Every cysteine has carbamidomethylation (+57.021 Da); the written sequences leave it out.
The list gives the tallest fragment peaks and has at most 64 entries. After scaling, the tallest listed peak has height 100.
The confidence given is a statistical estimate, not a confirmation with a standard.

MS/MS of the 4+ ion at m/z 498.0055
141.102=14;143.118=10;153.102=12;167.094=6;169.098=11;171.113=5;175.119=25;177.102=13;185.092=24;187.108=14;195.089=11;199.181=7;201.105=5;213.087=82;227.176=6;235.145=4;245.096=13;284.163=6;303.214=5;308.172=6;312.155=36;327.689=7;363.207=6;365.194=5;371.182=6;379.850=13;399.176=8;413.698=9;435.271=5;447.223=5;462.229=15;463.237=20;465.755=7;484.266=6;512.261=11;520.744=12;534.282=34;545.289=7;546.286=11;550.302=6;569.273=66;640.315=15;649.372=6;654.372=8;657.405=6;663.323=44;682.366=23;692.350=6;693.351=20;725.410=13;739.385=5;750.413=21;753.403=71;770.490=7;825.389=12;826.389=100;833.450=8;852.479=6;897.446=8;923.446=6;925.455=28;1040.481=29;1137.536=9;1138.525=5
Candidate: GFGHIGIAVPDVYEACKR
Confidence: very high
Modified residues: only the fixed ones; Formula: C89H137N25O25S; Precursor mass error: -0.5 ppm; Share of listed intensity explained: 64%; Taxon: Rattus norvegicus; Precursor neutral mass: 1987.993 Da; Residues whose order the peaks leave open: G1-H4, G6-I7, A15-C16
Fragment ions:
141.102=14 <none>;143.118=10 <internal IG-CO>;153.102=12 <none>;167.094=6 <internal GH-CO>;169.098=11 <none>;171.113=5 <internal IG>;175.119=25 <y1>;177.102=13 <a2>;185.092=24 <internal PD-CO>;187.108=14 <none>;195.089=11 <internal GH>;199.181=7 <none>;201.105=5 <none>;213.087=82 <internal PD>;227.176=6 <none>;235.145=4 <none>;245.096=13 <none>;284.163=6 <none>;303.214=5 <y2>;308.172=6 <internal GHI>;312.155=36 <internal VPD>;327.689=7 <none>;363.207=6 <none>;365.194=5 <internal GHIG>;371.182=6 <a4>;379.850=13 <y9(3+)>;399.176=8 <b4>;413.698=9 <y6(2+)>;435.271=5 <none>;447.223=5 <none>;462.229=15 <none>;463.237=20 <none>;465.755=7 <none>;484.266=6 <a5>;512.261=11 <b5>;520.744=12 <y8(2+)>;534.282=34 <y4>;545.289=7 <none>;546.286=11 <none>;550.302=6 <none>;569.273=66 <none>;640.315=15 <none>;649.372=6 <none>;654.372=8 <a7>;657.405=6 <none>;663.323=44 <y5>;682.366=23 <b7>;692.350=6 <none>;693.351=20 <none>;725.410=13 <a8>;739.385=5 <none>;750.413=21 <none>;753.403=71 <b8>;770.490=7 <none>;825.389=12 <none>;826.389=100 <y6>;833.450=8 <none>;852.479=6 <b9>;897.446=8 <none>;923.446=6 <none>;925.455=28 <y7>;1040.481=29 <y8>;1137.536=9 <y9>;1138.525=5 <none>

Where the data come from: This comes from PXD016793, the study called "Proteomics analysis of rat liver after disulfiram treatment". Material from Rattus norvegicus was analysed. Recorded for this sample: strain: Sprague-Dawley; material: liver; treatment: disulfiram; dose: 100 mg/kg body weight; medium: standard diet; time: 12 weeks. The digesting enzyme was trypsin. Fragmentation: HCD; instrument: Q Exactive.